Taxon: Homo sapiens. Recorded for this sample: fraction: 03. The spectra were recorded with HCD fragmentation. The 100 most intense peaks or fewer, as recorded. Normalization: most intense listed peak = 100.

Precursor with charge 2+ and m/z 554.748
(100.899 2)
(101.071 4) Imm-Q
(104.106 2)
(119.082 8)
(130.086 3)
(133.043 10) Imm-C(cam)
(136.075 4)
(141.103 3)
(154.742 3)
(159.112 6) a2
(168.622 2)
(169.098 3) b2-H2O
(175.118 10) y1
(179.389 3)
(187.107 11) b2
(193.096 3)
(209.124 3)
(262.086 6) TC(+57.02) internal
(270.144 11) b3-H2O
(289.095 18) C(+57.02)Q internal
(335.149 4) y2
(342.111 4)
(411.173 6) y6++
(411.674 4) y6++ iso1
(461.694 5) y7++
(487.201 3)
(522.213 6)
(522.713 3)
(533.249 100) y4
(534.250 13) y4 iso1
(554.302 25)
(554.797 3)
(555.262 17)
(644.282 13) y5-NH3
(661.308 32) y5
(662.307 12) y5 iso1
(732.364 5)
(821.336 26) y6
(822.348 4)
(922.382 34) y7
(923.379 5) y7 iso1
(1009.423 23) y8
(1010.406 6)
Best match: VSTC(+57.02)QPTC(+57.02)R
Confidence in the match: very high, 99%
Formula: C42H73N15O16S2 | Monoisotopic mass: 1107.4801 Da | Bonds covered: 7 of 8 | From protein: Mucin-5AC (MUC5AC, P98088) | Position in protein: 714-722 | Precursor neutral mass: 1107.481 Da | Residues whose order the peaks leave open: P6-T7